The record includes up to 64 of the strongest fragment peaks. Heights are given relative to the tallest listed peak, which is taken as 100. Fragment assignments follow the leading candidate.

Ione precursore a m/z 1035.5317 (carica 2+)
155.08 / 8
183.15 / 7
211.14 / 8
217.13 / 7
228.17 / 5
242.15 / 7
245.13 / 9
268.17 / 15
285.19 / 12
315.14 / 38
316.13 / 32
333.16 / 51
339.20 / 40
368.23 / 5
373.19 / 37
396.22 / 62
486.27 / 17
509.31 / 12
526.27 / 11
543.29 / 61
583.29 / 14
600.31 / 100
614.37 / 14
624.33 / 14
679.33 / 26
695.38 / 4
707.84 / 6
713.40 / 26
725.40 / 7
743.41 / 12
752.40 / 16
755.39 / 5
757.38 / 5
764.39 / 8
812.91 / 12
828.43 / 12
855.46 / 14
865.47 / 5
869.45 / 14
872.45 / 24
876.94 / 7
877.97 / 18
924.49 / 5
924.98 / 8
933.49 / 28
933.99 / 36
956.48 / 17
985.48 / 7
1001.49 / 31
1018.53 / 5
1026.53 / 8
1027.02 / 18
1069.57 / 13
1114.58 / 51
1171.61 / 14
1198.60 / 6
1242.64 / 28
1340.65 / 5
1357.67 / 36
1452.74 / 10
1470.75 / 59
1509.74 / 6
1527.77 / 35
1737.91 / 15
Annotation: 333.16 (y2 +QW); 543.29 (y4 +PL); 600.31 (y5 +G); 713.40 (y6 +I); 828.43 (y7 +D); 956.48 (y9 +GA); 1069.57 (y10 +L); 1198.60 (y11 +E); 245.13 (b2 +PF); 373.19 (b3 +Q); 486.27 (b4 +L); 614.37 (b5 +K); 743.41 (b6 +E); 872.45 (b7 +E); 1001.49 (b8 +E); 1114.58 (b9 +L); 1171.61 (b10 +G); 1242.64 (b11 +A); 1357.67 (b12 +D); 679.33 (b12^2+); 1470.75 (b13 +I); 1527.77 (b14 +G); 764.39 (b14^2+); 812.91 (b15^2+ +P); 1737.91 (b16 +L); 869.45 (b16^2+); 933.49 (b17^2+ +Q); 315.14 (y2-H2O); 316.13 (y2-NH3); 526.27 (y4-NH3); 583.29 (y5-NH3); 725.40 (b6-H2O); 1452.74 (b13-H2O); 924.49 (b17-H2O^2+); 924.98 (b17-NH3^2+); 217.13 (a2); 1026.53 (precursor-H2O^2+); 1027.02 (precursor-NH3^2+); 155.08 (GP internal); 183.15 (PL-CO internal); 211.14 (PL internal); 242.15 (QL internal); 268.17 (IGP internal); 339.20 (PLQ internal); 396.22 (GPLQ internal); 933.99 (b17^2+ isotope)
Hits:
1. PFQLKEEELGADIGPLQW, high
Precursor error: +0.9 ppm
Matched intensity: 88%
Cleavages seen: 16 of 17
Neutral mass: 2069.049 Da
Order not fixed by the main ion series: P1-F2

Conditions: Experimental condition: run type: standard. The fragments were produced by HCD. Material: synthetic peptides.